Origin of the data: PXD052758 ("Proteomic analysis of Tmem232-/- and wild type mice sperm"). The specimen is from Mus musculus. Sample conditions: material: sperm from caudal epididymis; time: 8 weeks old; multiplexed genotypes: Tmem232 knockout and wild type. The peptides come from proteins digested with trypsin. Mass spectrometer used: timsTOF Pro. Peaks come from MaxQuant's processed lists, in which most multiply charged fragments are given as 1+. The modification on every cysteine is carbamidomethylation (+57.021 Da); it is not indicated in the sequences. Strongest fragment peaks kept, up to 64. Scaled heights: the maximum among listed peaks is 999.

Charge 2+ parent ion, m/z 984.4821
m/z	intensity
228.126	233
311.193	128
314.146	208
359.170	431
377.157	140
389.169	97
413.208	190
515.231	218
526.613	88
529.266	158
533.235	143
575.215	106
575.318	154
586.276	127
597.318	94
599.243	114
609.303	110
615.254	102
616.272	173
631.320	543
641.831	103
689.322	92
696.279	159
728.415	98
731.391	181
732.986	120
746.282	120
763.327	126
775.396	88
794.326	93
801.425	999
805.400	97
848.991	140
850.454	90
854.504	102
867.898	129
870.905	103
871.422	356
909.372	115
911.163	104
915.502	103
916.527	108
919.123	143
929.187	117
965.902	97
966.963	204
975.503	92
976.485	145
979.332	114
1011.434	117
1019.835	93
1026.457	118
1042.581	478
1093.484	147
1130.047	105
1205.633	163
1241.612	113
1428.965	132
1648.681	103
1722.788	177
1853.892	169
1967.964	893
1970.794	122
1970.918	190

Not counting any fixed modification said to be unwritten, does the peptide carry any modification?
The answer is no.

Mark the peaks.
314.146 = y3 +SAH, 413.208 = y4 +V, 631.320 = y6 +FA, 801.425 = y8 +AV, 1042.581 = y10 +QI, 1205.633 = y11 +Y, 805.400 = y15 2+, 870.905 = y16 2+ +M, 1853.892 = y17 +L, 359.170 = b3 +NLM, 533.235 = b5 +SS, 763.327 = b7 +TE, 1722.788 = y16-H2O, 515.231 = b5-H2O, 616.272 = b6-H2O, 909.372 = b8-NH3

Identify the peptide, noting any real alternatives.
NLMSSTEYQIAVFAVSAH, 99%

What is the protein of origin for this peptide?
Collagen alpha-1(XIV) chain (Col14a1, Q80X19), residues 412 to 429.

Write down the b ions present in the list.
b3, b5 and b7.

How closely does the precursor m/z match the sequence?
+1.9 ppm, based on a calculated m/z of 984.4802.

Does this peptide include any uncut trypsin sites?
No site was missed.